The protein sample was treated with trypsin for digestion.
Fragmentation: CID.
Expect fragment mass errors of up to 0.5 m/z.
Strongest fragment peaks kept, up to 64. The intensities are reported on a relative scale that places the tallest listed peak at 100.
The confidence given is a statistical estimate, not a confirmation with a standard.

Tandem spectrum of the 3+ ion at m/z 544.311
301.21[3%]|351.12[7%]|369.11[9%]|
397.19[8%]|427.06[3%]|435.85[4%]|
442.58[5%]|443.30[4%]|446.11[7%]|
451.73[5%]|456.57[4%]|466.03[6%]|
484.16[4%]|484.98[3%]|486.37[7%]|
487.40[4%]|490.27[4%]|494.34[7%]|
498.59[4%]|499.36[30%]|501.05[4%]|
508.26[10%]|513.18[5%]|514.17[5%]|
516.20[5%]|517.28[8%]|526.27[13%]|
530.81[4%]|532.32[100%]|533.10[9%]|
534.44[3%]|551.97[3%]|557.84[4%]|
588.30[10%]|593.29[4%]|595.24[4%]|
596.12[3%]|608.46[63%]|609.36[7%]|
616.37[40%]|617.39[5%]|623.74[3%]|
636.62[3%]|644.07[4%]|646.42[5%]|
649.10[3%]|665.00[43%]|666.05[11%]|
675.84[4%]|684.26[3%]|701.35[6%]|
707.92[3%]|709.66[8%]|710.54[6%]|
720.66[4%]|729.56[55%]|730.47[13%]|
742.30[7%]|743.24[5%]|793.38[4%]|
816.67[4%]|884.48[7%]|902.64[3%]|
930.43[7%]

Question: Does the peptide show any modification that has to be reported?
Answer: No modifications to list.

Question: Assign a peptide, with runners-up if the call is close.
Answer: QVVNFINSIVAEIGK 0.99

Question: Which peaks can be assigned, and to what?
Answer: 499.36 [b9-H2O++], 508.26 [b9++], 517.28 [y5], 588.30 [b5], 616.37 [y6], 617.39 [y6 13C], 701.35 [b6], 729.56 [y7], 730.47 [y7 13C], 930.43 [y9]